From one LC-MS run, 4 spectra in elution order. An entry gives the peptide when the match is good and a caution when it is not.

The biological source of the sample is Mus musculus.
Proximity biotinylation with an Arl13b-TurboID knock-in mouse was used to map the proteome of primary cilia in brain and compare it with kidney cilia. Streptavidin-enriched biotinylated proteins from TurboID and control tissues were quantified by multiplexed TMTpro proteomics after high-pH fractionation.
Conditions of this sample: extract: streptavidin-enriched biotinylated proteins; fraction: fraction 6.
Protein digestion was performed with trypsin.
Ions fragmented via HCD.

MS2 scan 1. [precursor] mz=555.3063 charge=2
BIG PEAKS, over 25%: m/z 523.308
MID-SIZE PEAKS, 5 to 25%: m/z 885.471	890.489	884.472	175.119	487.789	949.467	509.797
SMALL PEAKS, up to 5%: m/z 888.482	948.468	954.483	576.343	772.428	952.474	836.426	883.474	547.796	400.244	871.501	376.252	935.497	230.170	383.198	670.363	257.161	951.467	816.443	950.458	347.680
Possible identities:
1. [TMTpro]-AGM[Oxidation]NAAVR (confidence 70%)
2. something else (confidence 30%)
Peak assignments: prec-CH4SO^2+ (523.308), y1 (175.119), b6-CH4SO (772.428), b6 (836.426), b7-CH4SO (871.501), b1 (376.252), b7 (935.497), y7-CH4SO (670.363), y2-NH3 (257.161)

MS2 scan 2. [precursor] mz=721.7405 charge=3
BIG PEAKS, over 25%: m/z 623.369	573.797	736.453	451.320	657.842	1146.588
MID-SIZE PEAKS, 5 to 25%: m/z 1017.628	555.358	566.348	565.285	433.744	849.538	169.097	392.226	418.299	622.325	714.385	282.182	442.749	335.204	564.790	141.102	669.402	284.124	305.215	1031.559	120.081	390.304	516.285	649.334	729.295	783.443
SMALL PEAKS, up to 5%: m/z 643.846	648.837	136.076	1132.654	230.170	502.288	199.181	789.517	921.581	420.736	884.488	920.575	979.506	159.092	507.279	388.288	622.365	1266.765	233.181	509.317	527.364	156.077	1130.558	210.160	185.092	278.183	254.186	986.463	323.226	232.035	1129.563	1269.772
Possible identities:
1. [TMTpro]-IHNNTFDPALIGDK[TMTpro] (confidence 99%)
Peak assignments: y3 (623.369), b7^2+ (573.797), y4 (736.453), y1 (451.320), b9^2+ (657.842), b7 (1146.588), y7 (1017.628), b2 (555.358), y2 (566.348), b7-NH3^2+ (565.285), b5-H2O^2+ (433.744), y5 (849.538), int PA (169.097), b4^2+ (392.226), b1 (418.299), b8^2+ (622.325), b10^2+ (714.385), int PAL (282.182), b5^2+ (442.749), b3^2+ (335.204), b7-H2O^2+ (564.790), int PA-CO (141.102), b3 (669.402), int DPA (284.124), tag ion (305.215), b6 (1031.559), immonium F (120.081), a1 (390.304), b6^2+ (516.285), b9-NH3^2+ (649.334), b4 (783.443), b9-H2O^2+ (648.837), y8 (1132.654), y6 M+1 (921.581), b5 (884.488), y6 (920.575), b6-H2O^2+ (507.279), y7^2+ (509.317), a2 (527.364), b7-NH3 M+1 (1130.558), b2^2+ (278.183), b7-NH3 (1129.563)

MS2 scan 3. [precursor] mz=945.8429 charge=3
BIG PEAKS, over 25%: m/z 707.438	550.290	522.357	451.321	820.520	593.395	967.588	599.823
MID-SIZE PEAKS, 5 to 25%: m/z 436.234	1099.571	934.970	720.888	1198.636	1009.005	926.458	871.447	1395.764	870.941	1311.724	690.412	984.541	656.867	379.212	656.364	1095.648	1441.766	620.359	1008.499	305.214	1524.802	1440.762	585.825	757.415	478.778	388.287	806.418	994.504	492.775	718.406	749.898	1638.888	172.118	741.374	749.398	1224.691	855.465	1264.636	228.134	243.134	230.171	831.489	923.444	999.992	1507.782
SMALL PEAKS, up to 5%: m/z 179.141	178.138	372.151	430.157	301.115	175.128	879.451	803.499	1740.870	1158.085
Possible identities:
1. [TMTpro]-LGEH[Oxidation]NIDVLEGNEQFINAAK[TMTpro] (confidence 25%)
2. something else (confidence 75%)
Peak assignments: y4 (707.438), b7^2+ (550.290), y2 (522.357), y1 (451.321), y5 (820.520), y3 (593.395), y6 (967.588), b8^2+ (599.823), b5^2+ (436.234), b7 (1099.571), b14^2+ (934.970), b10^2+ (720.888), b8 (1198.636), b15^2+ M+1 (1009.005), b14-NH3^2+ (926.458), b13^2+ M+1 (871.447), y10 (1395.764), b13^2+ (870.941), b9 (1311.724), y4-NH3 (690.412), b6 (984.541), b9^2+ M+1 (656.867), b4^2+ (379.212), b9^2+ (656.364), y7 (1095.648), b10 M+1 (1441.766), b15^2+ (1008.499), tag ion (305.214), y11 (1524.802), b10 (1440.762), b4 (757.415), b12^2+ (806.418), b6^2+ (492.775), b11^2+ M+1 (749.898), b11^2+ (749.398), y8 (1224.691), int NI (228.134), int LE (243.134), b15-NH3^2+ (999.992), y11-NH3 (1507.782), int NEQ (372.151), int EGNE (430.157), int EGN (301.115), y5-NH3 (803.499), b13 (1740.870)

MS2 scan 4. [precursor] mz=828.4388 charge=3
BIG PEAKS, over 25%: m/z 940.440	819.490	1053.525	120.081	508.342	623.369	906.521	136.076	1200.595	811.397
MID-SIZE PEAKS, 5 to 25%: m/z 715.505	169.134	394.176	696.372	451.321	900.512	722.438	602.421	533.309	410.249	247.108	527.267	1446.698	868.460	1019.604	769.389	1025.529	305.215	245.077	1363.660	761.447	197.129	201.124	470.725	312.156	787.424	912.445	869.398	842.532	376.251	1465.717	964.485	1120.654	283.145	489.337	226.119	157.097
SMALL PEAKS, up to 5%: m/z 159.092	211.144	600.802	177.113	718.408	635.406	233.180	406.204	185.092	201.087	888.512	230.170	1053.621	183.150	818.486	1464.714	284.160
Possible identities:
1. [TMTpro]-PMYDEIFYTLSPVDGK[TMTpro] (confidence 99%)
Peak assignments: b5 (940.440), y5 (819.490), b6 (1053.525), immonium F (120.081), y2 (508.342), y3 (623.369), y6 (906.521), immonium Y (136.076), b7 (1200.595), b4 (811.397), int PV-CO (169.134), b3 (696.372), y1 (451.321), y4 (722.438), b2 (533.309), y5^2+ (410.249), b9-H2O (1446.698), y7 (1019.604), a6 (1025.529), tag ion (305.215), int DE (245.077), b8 (1363.660), int PV (197.129), int LS (201.124), int PVD (312.156), a5 (912.445), b9 M+1 (1465.717), y8 (1120.654), int SP-CO (157.097), int SP (185.092), y6-H2O (888.512), b9 (1464.714), int SPV (284.160)